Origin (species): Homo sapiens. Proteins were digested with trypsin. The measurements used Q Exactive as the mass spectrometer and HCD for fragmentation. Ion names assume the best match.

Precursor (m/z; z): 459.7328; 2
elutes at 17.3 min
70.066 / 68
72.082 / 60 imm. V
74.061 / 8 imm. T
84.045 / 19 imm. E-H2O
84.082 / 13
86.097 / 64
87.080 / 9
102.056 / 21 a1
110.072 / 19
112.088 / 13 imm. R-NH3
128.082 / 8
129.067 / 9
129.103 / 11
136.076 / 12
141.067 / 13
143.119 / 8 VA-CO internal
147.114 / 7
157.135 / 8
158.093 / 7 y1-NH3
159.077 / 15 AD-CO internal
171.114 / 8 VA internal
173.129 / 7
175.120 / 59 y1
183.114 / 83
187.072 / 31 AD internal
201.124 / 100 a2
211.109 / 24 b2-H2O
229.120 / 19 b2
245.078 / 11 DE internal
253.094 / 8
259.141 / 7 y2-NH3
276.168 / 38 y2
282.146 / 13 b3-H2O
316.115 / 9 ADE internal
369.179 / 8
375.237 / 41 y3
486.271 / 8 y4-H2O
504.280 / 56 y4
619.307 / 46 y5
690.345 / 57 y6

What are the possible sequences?
EVADEVTR
Reliability: 99%

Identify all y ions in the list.
y1, y2, y3, y4, y5 and y6.

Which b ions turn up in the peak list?
b2.

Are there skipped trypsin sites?
No.

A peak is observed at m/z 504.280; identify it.
Ion: y4. m/z: 504.280. Corresponds to the last 4 residues (EVTR), charge 1+.